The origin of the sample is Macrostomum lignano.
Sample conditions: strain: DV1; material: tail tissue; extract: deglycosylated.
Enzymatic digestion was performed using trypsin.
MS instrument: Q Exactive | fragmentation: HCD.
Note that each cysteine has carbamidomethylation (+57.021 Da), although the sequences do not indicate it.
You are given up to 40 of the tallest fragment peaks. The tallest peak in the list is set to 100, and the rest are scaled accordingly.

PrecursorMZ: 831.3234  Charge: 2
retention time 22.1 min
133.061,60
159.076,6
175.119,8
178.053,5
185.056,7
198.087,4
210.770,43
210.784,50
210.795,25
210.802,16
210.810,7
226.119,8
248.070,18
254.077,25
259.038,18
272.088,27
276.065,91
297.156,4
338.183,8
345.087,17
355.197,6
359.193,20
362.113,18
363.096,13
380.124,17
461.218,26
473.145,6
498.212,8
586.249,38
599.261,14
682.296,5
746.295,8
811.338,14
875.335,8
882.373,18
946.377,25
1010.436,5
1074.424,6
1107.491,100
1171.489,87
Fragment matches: {"y1 +R": 175.119, "y2 +Y": 338.183, "y3 +C": 498.212, "y4 +T": 599.261, "y5 +M[Oxidation]": 746.295, "y6 +E": 875.335, "y7 +A": 946.377, "y9 +PQ": 1171.489, "y9 2+": 586.249, "b2 +DC": 276.065, "b3 +S": 363.096, "y5-CH4SO": 682.296, "y6-CH4SO": 811.338, "y7-CH4SO": 882.373, "y8-CH4SO": 1010.436, "y9-CH4SO": 1107.491, "b3-H2O": 345.087, "b4-H2O": 473.145, "a2": 248.070, "int(PQA)": 297.156}
Leading candidate: DCSQPQAEM[Oxidation]TCYR 0.99
Calculated monoisotopic mass: 1660.6280 Da
Explained intensity: 56%
Order not shown by the fragments: D1-C2, P5-Q6